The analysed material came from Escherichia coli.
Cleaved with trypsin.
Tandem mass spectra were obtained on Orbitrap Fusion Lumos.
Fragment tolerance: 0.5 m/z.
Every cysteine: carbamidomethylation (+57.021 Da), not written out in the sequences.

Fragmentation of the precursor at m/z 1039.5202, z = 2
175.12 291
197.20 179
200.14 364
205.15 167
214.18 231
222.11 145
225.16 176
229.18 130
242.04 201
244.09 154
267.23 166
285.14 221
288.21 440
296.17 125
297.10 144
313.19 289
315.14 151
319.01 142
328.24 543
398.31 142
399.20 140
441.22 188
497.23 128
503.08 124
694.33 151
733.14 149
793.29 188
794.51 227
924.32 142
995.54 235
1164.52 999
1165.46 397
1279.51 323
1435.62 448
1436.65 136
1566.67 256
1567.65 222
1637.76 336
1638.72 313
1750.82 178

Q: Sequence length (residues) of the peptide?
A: It has 19 residues.

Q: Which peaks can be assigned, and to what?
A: y(1) = 175.12; b(2) = 200.14; y(2) = 288.21; b(3) = 328.24; b(4) = 441.22; y(5) = 694.33; y(6) = 793.29; y(10) = 1164.52; y(10) 13C = 1165.46; y(11) = 1279.51; y(13) = 1435.62; y(13) 13C = 1436.65; y(14) = 1566.67; y(14) 13C = 1567.65; y(15) = 1637.76; y(15) 13C = 1638.72; y(16) = 1750.82

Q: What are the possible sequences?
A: AKQIAMGVDGANEVYNEIR (99%)

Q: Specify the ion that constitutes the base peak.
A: The ion at m/z 1164.52 is y(10), corresponding to the last 10 residues (GANEVYNEIR), charge 1+.